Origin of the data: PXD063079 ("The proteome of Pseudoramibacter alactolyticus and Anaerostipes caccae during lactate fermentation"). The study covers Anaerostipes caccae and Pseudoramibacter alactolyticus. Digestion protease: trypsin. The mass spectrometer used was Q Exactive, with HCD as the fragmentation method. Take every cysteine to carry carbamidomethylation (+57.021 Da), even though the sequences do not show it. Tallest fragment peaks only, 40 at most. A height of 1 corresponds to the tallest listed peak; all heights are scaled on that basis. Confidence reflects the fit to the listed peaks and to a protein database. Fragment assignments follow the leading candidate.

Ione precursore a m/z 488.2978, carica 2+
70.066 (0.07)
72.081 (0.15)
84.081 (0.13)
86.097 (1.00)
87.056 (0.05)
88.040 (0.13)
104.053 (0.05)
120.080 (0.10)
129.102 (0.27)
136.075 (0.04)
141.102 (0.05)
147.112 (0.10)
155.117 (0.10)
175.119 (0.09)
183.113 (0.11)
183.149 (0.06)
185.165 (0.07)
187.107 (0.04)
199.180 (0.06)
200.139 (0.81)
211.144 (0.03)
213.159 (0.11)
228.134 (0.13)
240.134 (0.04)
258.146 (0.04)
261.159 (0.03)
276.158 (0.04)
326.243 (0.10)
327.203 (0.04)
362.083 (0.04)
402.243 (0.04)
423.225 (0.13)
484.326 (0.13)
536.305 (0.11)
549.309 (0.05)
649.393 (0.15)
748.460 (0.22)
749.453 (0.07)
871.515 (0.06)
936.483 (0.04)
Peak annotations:
- y1, 147.112
- y2, 276.158
- y3, 423.225
- y4, 536.305
- y5, 649.393
- y6, 748.460
- b2, 228.134
- b3, 327.203
- y1-H2O, 129.102
- y2-H2O, 258.146
- a1, 87.056
- a2, 200.139
- internal-IV-CO, 185.165
- internal-IV, 213.159
- internal-LF, 261.159
- internal-IVL, 326.243
- imm(V), 72.081
- imm(K-NH3), 84.081
- imm(L/I), 86.097
- imm(F), 120.080
Candidate: NIVLLFEK
Confidence: very high
Modified residues: none; Molecular formula: C47H78N10O12; Calculated monoisotopic mass: 974.5801 Da; Backbone bonds with an ion: 6 of 7; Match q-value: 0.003; Stretches of unproven order: N1-I2